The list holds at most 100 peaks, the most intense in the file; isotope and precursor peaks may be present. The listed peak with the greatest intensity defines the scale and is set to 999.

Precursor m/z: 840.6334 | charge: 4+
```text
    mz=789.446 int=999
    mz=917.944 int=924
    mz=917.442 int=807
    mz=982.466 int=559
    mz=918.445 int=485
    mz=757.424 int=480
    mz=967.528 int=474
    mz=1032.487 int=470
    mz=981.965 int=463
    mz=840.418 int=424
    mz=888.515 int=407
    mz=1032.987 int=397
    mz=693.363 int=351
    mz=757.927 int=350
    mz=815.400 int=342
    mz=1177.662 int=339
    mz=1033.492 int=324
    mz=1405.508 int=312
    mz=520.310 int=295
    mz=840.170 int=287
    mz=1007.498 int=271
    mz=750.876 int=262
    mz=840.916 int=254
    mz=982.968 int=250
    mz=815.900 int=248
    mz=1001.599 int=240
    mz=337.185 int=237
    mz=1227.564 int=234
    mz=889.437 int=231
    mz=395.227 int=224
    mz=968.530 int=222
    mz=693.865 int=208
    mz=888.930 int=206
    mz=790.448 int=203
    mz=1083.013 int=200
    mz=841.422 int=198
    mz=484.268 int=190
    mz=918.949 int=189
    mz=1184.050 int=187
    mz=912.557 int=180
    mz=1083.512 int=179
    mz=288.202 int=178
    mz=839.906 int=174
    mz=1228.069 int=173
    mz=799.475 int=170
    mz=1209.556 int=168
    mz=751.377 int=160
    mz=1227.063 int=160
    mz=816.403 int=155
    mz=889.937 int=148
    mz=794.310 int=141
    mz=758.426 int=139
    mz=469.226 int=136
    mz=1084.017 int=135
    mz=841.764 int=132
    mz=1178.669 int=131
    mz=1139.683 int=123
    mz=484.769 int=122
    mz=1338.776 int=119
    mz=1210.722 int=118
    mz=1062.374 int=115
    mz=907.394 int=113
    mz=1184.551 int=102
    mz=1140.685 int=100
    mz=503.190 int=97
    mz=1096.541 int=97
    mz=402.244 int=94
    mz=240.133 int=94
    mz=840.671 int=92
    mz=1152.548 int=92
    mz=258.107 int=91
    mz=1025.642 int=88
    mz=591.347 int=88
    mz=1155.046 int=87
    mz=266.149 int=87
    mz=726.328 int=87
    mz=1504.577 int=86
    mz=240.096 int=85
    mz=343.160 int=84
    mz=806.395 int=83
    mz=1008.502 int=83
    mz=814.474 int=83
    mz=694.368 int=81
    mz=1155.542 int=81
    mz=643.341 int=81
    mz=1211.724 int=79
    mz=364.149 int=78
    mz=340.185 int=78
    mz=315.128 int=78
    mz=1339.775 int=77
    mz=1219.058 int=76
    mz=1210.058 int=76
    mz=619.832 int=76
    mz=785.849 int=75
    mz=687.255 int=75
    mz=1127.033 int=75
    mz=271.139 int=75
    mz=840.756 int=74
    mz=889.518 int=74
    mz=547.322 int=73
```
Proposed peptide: VNGC[Carbamidomethyl]YEALSGGSTTEGFEDFTGGIAERHELR [almost certain]
Mods: carbamidomethylation on C4; Formula: C142H215N41O52S; Calculated monoisotopic mass: 3358.5160 Da; Precursor error: -3.4 ppm; Intensity explained: 46%; Protein: Calpain-2 catalytic subunit (LOC115597147, A0A671YMV5); Position in protein: 188-218; Measured neutral mass: 3358.504 Da; Stretches of unproven order: V1-G3, C4-A7, S9-G10, G11-S12, T21-E29, L30-R31
Annotated peaks:
917.94,y16 2+ isotope
917.44,y16 2+
982.47,y17 2+ isotope
918.45,y16 2+ 2nd isotope
1032.49,y18 2+
981.97,y17 2+
1032.99,y18 2+ isotope
693.36,y12 2+
815.40,y14 2+
1033.49,y18 2+ 2nd isotope
750.88,y13 2+
982.97,y17 2+ 2nd isotope
815.90,y14 2+ isotope
1227.56,y23 2+ isotope
889.44,y15 2+ isotope
693.87,y12 2+ isotope
888.93,y15 2+
1083.01,y19 2+
918.95,y16 2+ 3rd isotope
1083.51,y19 2+ isotope
288.20,y2
1228.07,y23 2+ 2nd isotope
751.38,y13 2+ isotope
1227.06,y23 2+
816.40,y14 2+ 2nd isotope
889.94,y15 2+ 2nd isotope
794.31,b7
1084.02,y19 2+ 2nd isotope
907.39,b8
1155.05,y21 2+
806.40,y14-H2O 2+
694.37,y12 2+ 2nd isotope
1155.54,y21 2+ isotope
364.15,int(YEA)
619.83,y11 2+
271.14,b3

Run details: The sample was taken from Sparus aurata. Sample conditions: material: skin mucus; treatment: hypoxia. Proteins were subjected to digestion with trypsin. Note that the instrument was Q Exactive.